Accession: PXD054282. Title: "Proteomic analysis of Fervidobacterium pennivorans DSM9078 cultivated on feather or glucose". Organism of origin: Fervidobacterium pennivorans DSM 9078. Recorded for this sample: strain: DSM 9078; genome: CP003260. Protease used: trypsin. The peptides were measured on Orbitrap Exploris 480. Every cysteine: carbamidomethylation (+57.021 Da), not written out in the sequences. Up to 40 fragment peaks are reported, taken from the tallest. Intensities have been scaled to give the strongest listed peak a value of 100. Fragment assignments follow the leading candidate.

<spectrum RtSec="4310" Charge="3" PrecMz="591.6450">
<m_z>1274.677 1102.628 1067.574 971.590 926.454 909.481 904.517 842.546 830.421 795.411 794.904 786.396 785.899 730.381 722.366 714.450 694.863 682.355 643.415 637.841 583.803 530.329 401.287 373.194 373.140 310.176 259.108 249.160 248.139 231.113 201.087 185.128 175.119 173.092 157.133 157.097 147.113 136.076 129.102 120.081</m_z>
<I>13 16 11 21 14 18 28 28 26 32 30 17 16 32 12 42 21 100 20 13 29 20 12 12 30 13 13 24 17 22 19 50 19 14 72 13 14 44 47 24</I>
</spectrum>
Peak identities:
m/z 157.133: a2
m/z 173.092: int AE-CO
m/z 175.119: y1
m/z 185.128: b2
m/z 201.087: int AE
m/z 401.287: y3
m/z 530.329: y4
m/z 637.841: y11(2+)
m/z 643.415: y5
m/z 694.863: y12(2+)
m/z 714.450: y6
m/z 730.381: y13(2+)
m/z 785.899: y14-H2O(2+)
m/z 786.396: y14-NH3(2+)
m/z 794.904: y14(2+)
m/z 795.411: y14(2+) iso1
m/z 830.421: y15(2+)
m/z 842.546: y7
m/z 971.590: y8
m/z 1102.628: y9
m/z 1274.677: y11
Candidate: LAEANGDMEKAIEILR (confidence 99%)
Mods: none | Formula: C75H129N21O26S | Calculated monoisotopic mass: 1771.9138 Da | Precursor mass error: -0.4 ppm